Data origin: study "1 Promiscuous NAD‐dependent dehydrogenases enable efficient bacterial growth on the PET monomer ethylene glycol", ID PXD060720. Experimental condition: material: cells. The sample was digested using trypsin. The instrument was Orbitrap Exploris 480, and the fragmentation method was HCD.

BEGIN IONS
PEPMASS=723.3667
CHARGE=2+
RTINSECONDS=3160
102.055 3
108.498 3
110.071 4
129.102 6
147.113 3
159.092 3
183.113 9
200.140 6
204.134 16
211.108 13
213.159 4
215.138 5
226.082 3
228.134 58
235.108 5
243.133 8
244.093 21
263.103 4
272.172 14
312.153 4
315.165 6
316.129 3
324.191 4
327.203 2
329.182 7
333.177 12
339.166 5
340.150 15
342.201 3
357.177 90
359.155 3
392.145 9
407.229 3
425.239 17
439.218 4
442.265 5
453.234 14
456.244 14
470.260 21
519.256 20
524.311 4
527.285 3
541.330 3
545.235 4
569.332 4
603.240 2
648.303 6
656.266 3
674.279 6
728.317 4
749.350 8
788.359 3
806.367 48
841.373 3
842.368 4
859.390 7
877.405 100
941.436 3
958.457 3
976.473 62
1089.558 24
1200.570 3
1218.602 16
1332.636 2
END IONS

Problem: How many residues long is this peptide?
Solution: Residue count: 13.

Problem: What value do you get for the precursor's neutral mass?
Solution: Using (m/z − 1.00728) × 2, the mass is 1444.719 Da.

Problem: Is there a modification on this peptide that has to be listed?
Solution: No, none to report.

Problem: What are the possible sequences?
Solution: LNELVAGTEWEGK
How sure: high

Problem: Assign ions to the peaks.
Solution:
ion	m/z
imm E	102.055
y1-H2O	129.102
y1	147.113
imm W	159.092
a2	200.140
y2	204.134
b2-NH3	211.108
internal LV	213.159
internal EL-CO	215.138
internal NE-H2O	226.082
b2	228.134
internal EL	243.133
internal NE	244.093
y3-H2O	315.165
internal EW	316.129
internal ELV-H2O	324.191
a3	329.182
y3	333.177
b3-H2O	339.166
b3-NH3	340.150
internal ELV	342.201
b3	357.177
internal AGTE	359.155
a4	442.265
b4-NH3	453.234
internal NELV	456.244
b4	470.260
y4	519.256
a5	541.330
b5	569.332
y5	648.303
y6	749.350
y7-H2O	788.359
y7	806.367
y8-H2O	859.390
y8	877.405
y9-H2O	958.457
y9	976.473
y10	1089.558
y11	1218.602
y12	1332.636

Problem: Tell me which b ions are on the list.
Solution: b2, b3, b4 and b5.

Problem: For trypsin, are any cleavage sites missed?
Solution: The peptide contains none.

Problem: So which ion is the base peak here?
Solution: At m/z 877.405 the ion is y8, which denotes the last 8 residues (AGTEWEGK), charge 1+.